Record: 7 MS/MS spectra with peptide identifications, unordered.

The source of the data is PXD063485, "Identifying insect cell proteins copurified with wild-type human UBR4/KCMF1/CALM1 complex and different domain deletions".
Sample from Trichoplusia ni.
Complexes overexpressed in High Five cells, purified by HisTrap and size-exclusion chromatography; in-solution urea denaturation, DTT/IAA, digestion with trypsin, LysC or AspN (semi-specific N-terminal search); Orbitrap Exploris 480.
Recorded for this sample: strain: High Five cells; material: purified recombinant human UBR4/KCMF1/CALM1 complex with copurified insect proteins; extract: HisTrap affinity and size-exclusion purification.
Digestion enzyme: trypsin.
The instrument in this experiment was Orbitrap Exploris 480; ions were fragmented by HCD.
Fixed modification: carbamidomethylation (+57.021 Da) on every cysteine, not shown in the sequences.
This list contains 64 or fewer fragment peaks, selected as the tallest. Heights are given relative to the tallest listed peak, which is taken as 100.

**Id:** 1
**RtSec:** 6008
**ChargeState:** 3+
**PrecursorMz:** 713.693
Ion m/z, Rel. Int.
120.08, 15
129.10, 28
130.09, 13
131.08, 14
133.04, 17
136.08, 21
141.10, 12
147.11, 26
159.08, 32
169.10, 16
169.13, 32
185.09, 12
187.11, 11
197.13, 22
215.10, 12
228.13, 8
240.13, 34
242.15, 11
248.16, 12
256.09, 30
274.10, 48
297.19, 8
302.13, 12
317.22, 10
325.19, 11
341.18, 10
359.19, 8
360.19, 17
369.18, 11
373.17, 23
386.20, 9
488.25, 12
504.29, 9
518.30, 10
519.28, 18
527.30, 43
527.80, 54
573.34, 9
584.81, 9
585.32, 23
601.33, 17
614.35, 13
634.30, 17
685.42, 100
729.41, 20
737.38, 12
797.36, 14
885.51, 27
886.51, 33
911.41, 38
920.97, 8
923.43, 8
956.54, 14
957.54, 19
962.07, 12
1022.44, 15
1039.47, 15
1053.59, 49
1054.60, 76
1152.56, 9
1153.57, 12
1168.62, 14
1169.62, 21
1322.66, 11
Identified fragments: 147.11 (y(1)+ +K); 248.16 (y(2)+ +T); 519.28 (y(5)+ +GDV); 634.30 (y(6)+ +D); 797.36 (y(7)+ +Y); 911.41 (y(8)+ +N); 1039.47 (y(9)+ +Q); 1152.56 (y(10)+ +L); 1322.66 (y(12)+ +GL); 274.10 (b(3)+ +GDT); 129.10 (y(1)-H2O+); 130.09 (y(1)-NH3+); 1022.44 (y(9)-NH3+); 256.09 (b(3)-H2O+); 369.18 (b(4)-H2O+); 242.15 (int(AGL)); 360.19 (int(PVY)); 373.17 (int(GDVT)); 488.25 (int(PVYAG)); 601.33 (int(PVYAGL)); 136.08 (Y immonium); 1153.57 (y(10)+ iso1)
Best candidate: GDTLPVYAGLLQNYDGDVTK
Confidence in the match: 99%
Also possible: none

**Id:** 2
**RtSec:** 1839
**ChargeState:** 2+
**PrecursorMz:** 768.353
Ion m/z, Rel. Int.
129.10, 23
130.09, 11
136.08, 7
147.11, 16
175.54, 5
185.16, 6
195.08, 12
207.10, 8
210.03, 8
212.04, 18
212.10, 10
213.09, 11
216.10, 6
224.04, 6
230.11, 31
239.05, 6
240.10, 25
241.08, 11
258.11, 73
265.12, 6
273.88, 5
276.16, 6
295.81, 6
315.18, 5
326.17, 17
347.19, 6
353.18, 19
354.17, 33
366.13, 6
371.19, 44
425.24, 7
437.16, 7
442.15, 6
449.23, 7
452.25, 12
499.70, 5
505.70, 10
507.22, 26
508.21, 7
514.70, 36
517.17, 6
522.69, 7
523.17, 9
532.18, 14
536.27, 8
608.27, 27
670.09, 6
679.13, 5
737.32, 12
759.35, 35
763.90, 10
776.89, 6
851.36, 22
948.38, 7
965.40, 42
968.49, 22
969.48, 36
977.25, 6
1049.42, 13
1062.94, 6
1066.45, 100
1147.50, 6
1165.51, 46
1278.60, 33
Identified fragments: 147.11 (y(1)+ +K); 276.16 (y(2)+ +E); 347.19 (y(3)+ +A); 507.22 (y(4)+ +C); 608.27 (y(5)+ +T); 737.32 (y(6)+ +E); 851.36 (y(7)+ +N); 965.40 (y(8)+ +N); 1066.45 (y(9)+ +T); 1165.51 (y(10)+ +V); 1278.60 (y(11)+ +I); 258.11 (b(2)+ +QE); 371.19 (b(3)+ +I); 129.10 (y(1)-H2O+); 130.09 (y(1)-NH3+); 948.38 (y(8)-NH3+); 1049.42 (y(9)-NH3+); 1147.50 (y(10)-H2O+); 240.10 (b(2)-H2O+); 241.08 (b(2)-NH3+); 353.18 (b(3)-H2O+); 354.17 (b(3)-NH3+); 452.25 (b(4)-H2O+); 230.11 (a(2)+); 759.35 (p-H2O++); 216.10 (int(TN))
Best candidate: QEIVTNNETCAEK
Confidence in the match: 99%
Also possible: none

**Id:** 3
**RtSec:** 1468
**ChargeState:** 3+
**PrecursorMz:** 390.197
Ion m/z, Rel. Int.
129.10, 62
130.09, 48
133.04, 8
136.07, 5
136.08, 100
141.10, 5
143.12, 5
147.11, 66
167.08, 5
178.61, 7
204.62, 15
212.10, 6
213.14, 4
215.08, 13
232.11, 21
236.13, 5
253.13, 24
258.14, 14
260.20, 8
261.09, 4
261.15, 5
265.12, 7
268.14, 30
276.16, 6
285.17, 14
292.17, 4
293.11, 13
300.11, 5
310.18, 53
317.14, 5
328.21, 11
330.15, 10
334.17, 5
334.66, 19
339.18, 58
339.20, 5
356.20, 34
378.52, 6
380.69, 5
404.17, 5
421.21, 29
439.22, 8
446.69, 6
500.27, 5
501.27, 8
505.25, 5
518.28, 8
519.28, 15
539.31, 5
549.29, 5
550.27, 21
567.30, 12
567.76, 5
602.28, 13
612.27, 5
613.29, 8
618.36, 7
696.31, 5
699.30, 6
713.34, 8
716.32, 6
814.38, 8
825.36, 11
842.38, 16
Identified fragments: 147.11 (y(1)+ +K); 310.18 (y(2)+ +Y); 439.22 (y(3)+ +E); 602.28 (y(4)+ +Y); 716.32 (y(5)+ +N); 285.17 (b(2)+ +QR); 356.20 (b(3)+ +A); 178.61 (b(3)++); 567.30 (b(5)+ +PN); 129.10 (y(1)-H2O+); 130.09 (y(1)-NH3+); 292.17 (y(2)-H2O+); 421.21 (y(3)-H2O+); 699.30 (y(5)-NH3+); 268.14 (b(2)-NH3+); 339.18 (b(3)-NH3+); 549.29 (b(5)-H2O+); 550.27 (b(5)-NH3+); 713.34 (b(6)-NH3+); 842.38 (b(7)-NH3+); 328.21 (a(3)+); 539.31 (a(5)+); 212.10 (int(PN)); 265.12 (int(YE-CO)); 293.11 (int(YE)); 136.08 (Y immonium)
Best candidate: QRAPNYEYK
Confidence in the match: 99%
Also possible: none

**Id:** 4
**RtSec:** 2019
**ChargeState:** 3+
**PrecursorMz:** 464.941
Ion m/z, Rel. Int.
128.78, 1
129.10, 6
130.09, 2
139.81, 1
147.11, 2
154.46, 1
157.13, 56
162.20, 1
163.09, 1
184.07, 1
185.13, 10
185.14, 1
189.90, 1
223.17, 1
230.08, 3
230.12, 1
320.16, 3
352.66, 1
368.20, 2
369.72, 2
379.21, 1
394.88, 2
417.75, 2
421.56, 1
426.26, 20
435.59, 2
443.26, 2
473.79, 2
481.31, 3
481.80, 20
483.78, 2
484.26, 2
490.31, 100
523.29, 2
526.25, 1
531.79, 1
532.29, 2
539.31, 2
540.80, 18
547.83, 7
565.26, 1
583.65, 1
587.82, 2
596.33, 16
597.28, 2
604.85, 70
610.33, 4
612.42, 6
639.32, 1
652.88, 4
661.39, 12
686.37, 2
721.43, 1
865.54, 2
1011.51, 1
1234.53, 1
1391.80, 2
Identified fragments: 147.11 (y(1)+ +K); 612.42 (y(5)+); 490.31 (y(8)++ +PNR); 547.83 (y(9)++ +D); 604.85 (y(10)++ +N); 661.39 (y(11)++ +L); 185.13 (b(2)+ +AL); 129.10 (y(1)-H2O+); 130.09 (y(1)-NH3+); 865.54 (y(7)-NH3+); 481.80 (y(8)-NH3++); 539.31 (y(9)-NH3++); 596.33 (y(10)-NH3++); 652.88 (y(11)-NH3++); 157.13 (a(2)+); 230.08 (int(ND)); 368.20 (int(PNR))
Best candidate: ALNDPNRPVRLK
Confidence in the match: 99%
Also possible: none

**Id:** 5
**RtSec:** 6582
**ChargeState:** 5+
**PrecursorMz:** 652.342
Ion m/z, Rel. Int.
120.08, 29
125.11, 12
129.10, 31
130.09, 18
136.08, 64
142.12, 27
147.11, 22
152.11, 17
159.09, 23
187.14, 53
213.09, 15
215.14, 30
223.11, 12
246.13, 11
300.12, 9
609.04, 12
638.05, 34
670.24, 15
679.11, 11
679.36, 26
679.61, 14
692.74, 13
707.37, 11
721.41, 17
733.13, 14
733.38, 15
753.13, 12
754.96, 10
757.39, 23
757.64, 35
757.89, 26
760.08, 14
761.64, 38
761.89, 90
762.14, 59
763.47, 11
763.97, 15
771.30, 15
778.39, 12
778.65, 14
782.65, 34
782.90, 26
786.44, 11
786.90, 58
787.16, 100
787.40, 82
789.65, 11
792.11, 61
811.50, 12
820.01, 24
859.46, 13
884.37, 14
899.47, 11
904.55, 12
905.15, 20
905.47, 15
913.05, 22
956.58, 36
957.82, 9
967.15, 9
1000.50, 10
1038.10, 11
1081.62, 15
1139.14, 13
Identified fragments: 147.11 (y(1)+ +K); 763.47 (y(13)++); 820.01 (y(14)++ +L); 913.05 (y(15)++ +W); 609.04 (y(15)+++); 956.58 (y(16)++ +S); 638.05 (y(16)+++); 1038.10 (y(17)++ +Y); 1081.62 (y(18)++ +S); 721.41 (y(18)+++); 1139.14 (y(19)++ +D); 792.11 (y(20)+++ +P); 859.46 (y(22)+++ +SD); 905.15 (y(23)+++ +H); 215.14 (b(2)+ +LT); 884.37 (b(8)+); 129.10 (y(1)-H2O+); 130.09 (y(1)-NH3+); 754.96 (y(13)-NH3++); 811.50 (y(14)-NH3++); 904.55 (y(15)-NH3++); 187.14 (a(2)+); 300.12 (int(SDP)); 136.08 (Y immonium); 159.09 (W immonium); 763.97 (y(13)++ iso1)
Best candidate: LTNSEHSDPDSYSWLVMRIAVLRLAQQK
Confidence in the match: 90%
Also possible: none

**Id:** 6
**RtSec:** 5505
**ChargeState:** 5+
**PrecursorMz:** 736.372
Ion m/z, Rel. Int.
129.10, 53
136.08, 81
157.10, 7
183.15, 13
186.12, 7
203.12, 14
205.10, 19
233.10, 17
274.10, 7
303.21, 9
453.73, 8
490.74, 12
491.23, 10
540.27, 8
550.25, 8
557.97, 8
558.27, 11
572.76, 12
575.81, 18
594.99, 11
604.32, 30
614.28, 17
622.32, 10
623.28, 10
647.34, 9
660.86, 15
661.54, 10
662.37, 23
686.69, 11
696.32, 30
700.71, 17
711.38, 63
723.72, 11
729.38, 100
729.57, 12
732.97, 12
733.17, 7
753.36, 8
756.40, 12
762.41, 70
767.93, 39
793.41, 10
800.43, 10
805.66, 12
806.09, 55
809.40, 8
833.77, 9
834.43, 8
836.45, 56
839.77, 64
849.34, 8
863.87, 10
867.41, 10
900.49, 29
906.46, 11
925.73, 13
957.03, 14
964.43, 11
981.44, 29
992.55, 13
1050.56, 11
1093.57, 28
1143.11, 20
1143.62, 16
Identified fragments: 303.21 (y(2)+ +RK); 575.81 (y(10)++); 604.32 (y(11)++ +G); 660.86 (y(12)++ +I); 711.38 (y(13)++ +T); 767.93 (y(14)++ +I); 836.45 (y(15)++ +H); 557.97 (y(15)+++); 900.49 (y(16)++ +Q); 957.03 (y(17)++ +L); 992.55 (y(18)++ +A); 1093.57 (y(20)++ +SD); 729.38 (y(20)+++); 1143.11 (y(21)++ +V); 762.41 (y(21)+++); 806.09 (y(22)+++ +M); 839.77 (y(23)+++ +T); 129.10 (y(1)-H2O+); 622.32 (b(6)-NH3+); 753.36 (b(7)-NH3+); 867.41 (b(8)-NH3+); 981.44 (b(9)-NH3+); 490.74 (b(9)-H2O++); 491.23 (b(9)-NH3++); 572.76 (b(10)-NH3++); 623.28 (b(11)-NH3++); 732.97 (p-NH3^5); 186.12 (int(GK)); 205.10 (int(TM-CO)); 233.10 (int(TM)); 274.10 (int(SDA)); 136.08 (Y immonium); 733.17 (p-NH3^5 iso1)
Best candidate: QPGKLDMNNYTMVSDALQHITIGPPAHSRSDRK
Confidence in the match: 90%
Also possible: none

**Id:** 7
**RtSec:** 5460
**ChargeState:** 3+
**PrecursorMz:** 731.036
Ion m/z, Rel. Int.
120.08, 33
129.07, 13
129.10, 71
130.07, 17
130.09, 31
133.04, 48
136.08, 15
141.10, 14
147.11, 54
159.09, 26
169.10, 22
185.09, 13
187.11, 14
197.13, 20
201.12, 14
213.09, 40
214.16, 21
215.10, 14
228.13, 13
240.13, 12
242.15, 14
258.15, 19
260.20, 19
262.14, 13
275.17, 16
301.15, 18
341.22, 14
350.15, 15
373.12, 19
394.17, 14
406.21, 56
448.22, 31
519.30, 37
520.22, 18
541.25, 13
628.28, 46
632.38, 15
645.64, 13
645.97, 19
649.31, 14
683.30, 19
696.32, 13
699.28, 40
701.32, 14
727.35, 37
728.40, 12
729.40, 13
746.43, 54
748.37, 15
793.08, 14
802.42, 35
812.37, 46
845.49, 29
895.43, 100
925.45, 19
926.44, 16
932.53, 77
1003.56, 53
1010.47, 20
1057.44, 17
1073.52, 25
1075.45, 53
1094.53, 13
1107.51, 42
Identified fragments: 147.11 (y(1)+ +K); 275.17 (y(2)+ +Q); 406.21 (y(3)+ +M); 519.30 (y(4)+ +L); 632.38 (y(5)+ +I); 746.43 (y(6)+ +N); 845.49 (y(7)+ +V); 932.53 (y(8)+ +S); 1003.56 (y(9)+ +A); 242.15 (b(2)+ +QI); 701.32 (b(6)+); 1075.45 (b(10)+); 129.10 (y(1)-H2O+); 130.09 (y(1)-NH3+); 258.15 (y(2)-NH3+); 729.40 (y(6)-NH3+); 683.30 (b(6)-H2O+); 1057.44 (b(10)-H2O+); 214.16 (a(2)+); 301.15 (int(SVN)); 341.22 (int(NIL))
Best candidate: QIENTDTGTDLASVNILMQK
Confidence in the match: 99%
Also possible: none